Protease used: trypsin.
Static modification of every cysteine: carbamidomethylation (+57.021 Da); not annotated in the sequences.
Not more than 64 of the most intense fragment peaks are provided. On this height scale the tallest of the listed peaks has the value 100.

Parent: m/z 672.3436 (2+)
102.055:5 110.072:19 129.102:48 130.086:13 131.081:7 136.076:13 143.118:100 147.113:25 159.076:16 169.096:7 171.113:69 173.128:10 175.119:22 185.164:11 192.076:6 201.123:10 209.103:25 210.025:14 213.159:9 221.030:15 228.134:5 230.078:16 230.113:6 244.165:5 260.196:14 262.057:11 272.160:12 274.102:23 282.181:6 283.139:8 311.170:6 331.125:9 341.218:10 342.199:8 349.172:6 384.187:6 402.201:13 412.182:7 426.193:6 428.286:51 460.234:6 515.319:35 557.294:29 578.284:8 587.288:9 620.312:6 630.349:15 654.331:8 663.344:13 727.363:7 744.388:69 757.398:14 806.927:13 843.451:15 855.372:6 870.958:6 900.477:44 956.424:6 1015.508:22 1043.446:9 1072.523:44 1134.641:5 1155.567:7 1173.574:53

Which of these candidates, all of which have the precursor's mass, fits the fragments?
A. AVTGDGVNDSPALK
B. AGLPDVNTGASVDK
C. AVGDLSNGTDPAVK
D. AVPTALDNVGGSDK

AVTGDGVNDSPALK, listed as A. Totals of matched b and y ions: 14 for A, 1 for B, 6 for C and 5 for D.

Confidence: 99%
Fragment annotation:
147.113	y1
260.196	y2
428.286	y4
515.319	y5
630.349	y6
744.388	y7
843.451	y8
900.477	y9
1015.508	y10
1072.523	y11
1173.574	y12
587.288	y12++
171.113	b2
272.160	b3
129.102	y1-H2O
130.086	y1-NH3
727.363	y7-NH3
1155.567	y12-H2O
578.284	y12-H2O++
311.170	b4-H2O
426.193	b5-H2O
143.118	a2
244.165	a3
131.081	int TG-CO
159.076	int TG
169.096	int PA
173.128	int VT-CO
201.123	int VT
230.078	int ND
274.102	int TGD
282.181	int PAL
331.125	int TGDG